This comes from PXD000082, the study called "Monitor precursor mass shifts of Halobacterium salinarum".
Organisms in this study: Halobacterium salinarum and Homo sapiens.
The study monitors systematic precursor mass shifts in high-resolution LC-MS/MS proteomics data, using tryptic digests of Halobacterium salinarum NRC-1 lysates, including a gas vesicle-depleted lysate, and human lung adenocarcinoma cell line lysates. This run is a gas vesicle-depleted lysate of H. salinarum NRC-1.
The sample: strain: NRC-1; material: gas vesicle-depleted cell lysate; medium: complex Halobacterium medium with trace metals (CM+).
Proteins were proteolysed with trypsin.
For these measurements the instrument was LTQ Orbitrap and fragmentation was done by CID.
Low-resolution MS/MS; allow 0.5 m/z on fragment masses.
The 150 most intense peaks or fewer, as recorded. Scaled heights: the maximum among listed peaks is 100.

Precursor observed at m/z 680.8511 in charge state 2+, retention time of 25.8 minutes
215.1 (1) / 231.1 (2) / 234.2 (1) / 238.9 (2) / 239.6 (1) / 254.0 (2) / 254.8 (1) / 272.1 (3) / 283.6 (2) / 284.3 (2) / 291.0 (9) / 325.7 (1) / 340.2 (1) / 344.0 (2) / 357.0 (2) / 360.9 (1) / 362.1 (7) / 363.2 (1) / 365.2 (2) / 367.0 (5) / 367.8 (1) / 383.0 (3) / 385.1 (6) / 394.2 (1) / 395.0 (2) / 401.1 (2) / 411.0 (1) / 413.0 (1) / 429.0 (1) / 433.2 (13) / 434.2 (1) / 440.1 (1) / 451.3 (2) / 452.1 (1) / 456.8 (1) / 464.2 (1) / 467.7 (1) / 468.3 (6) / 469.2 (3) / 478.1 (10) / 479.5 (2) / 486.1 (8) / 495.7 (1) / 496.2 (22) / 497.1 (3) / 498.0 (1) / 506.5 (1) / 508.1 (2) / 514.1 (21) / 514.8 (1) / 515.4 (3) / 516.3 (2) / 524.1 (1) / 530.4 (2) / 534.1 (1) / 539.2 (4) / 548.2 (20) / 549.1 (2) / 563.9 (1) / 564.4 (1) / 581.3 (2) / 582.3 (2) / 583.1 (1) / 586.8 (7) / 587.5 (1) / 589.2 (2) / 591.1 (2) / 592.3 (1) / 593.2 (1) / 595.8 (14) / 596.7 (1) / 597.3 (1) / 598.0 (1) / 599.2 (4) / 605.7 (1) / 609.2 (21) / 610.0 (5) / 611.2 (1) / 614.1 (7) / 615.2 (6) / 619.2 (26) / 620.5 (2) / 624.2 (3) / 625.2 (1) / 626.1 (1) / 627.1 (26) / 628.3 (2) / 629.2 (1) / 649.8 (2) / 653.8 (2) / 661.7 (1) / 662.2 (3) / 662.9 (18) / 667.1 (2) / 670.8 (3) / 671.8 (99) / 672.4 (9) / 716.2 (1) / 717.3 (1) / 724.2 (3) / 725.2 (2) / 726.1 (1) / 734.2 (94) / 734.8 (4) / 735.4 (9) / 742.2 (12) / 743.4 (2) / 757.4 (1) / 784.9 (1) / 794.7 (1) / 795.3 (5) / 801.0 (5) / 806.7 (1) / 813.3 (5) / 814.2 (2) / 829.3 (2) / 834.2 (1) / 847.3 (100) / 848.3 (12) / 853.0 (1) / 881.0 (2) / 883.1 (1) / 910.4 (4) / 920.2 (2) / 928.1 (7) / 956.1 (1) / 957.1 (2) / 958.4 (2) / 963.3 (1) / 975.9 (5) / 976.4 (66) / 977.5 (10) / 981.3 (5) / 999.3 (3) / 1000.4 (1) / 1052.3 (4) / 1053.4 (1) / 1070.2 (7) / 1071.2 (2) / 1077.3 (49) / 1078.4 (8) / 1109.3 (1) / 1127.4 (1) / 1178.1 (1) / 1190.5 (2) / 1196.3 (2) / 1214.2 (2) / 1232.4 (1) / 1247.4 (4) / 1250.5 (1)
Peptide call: LGLTEIDADAAGSK (99%)
Precursor error: -0.4 ppm; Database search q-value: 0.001
Peak labels: 291.0 -> y(3), 362.1 -> y(4), 433.2 -> y(5), 548.2 -> y(6), 619.2 -> y(7), 734.2 -> y(8), 847.3 -> y(9), 976.4 -> y(10), 1077.3 -> y(11), 539.2 -> y(11)++, 1190.5 -> y(12), 595.8 -> y(12)++, 1247.4 -> y(13), 624.2 -> y(13)++, 385.1 -> b(4), 514.1 -> b(5), 627.1 -> b(6), 742.2 -> b(7), 813.3 -> b(8), 999.3 -> b(10), 829.3 -> y(9)-H2O, 367.0 -> b(4)-H2O, 496.2 -> b(5)-H2O, 609.2 -> b(6)-H2O, 724.2 -> b(7)-H2O, 795.3 -> b(8)-H2O, 910.4 -> b(9)-H2O, 981.3 -> b(10)-H2O, 1052.3 -> b(11)-H2O, 486.1 -> a(5), 599.2 -> a(6), 671.8 -> precursor-H2O++, 363.2 -> y(4) isotope, 434.2 -> y(5) isotope, 497.1 -> b(5)-H2O isotope, 549.1 -> y(6) isotope, 610.0 -> b(6)-H2O isotope, 628.3 -> b(6) isotope, 725.2 -> b(7)-H2O isotope, 743.4 -> b(7) isotope, 814.2 -> b(8) isotope, 848.3 -> y(9) isotope, 977.5 -> y(10) isotope, 1000.4 -> b(10) isotope, 1053.4 -> b(11)-H2O isotope, 1078.4 -> y(11) isotope